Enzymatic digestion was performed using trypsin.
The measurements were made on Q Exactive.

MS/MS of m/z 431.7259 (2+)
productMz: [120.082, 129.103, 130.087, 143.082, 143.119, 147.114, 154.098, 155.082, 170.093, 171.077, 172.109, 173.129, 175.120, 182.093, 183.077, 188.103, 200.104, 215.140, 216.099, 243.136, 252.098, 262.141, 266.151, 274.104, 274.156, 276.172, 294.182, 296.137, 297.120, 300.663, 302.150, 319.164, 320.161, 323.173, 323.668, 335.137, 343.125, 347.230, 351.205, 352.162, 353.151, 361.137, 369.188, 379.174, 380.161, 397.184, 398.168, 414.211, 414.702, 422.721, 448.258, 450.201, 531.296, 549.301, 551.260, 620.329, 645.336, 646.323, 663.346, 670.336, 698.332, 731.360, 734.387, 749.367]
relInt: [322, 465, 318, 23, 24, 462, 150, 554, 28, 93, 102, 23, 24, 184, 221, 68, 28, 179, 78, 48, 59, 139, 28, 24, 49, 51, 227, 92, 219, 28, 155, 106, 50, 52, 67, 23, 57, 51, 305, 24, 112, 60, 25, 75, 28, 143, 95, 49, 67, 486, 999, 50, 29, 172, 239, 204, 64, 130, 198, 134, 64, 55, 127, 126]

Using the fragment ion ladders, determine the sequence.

The neutral mass calculated from the precursor m/z 431.7259 and charge 2+ is 861.437 Da.

y series, C-terminal residue first, counted from water plus a proton (19.018):
y1 147.114: +128.096 = K
y2 294.182: +147.068 = F
y3 351.205: +57.023 = G
y4 448.258: +97.053 = P
y5 549.301: +101.043 = T
y6 663.346: +114.045 = N
y7 734.387: +71.041 = A
From the last y ion up to MH+: 128.06 = Q

matched_peptide = QANTPGFK; calculated_mass = 861.434 Da.

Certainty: 0.99
Annotation:
147.114  y1+
294.182  y2+
351.205  y3+
448.258  y4+
549.301  y5+
663.346  y6+
734.387  y7+
200.104  b2+
129.103  y1-H2O+
130.087  y1-NH3+
276.172  y2-H2O+
531.296  y5-H2O+
266.151  y5-H2O++
645.336  y6-H2O+
646.323  y6-NH3+
323.173  y6-H2O++
323.668  y6-NH3++
182.093  b2-H2O+
183.077  b2-NH3+
296.137  b3-H2O+
297.120  b3-NH3+
397.184  b4-H2O+
398.168  b4-NH3+
551.260  b6-H2O+
698.332  b7-H2O+
172.109  a2+
422.721  p-H2O++
155.082  int PG
188.103  int NT-CO
216.099  int NT
302.150  int PGF
120.082  imm(F)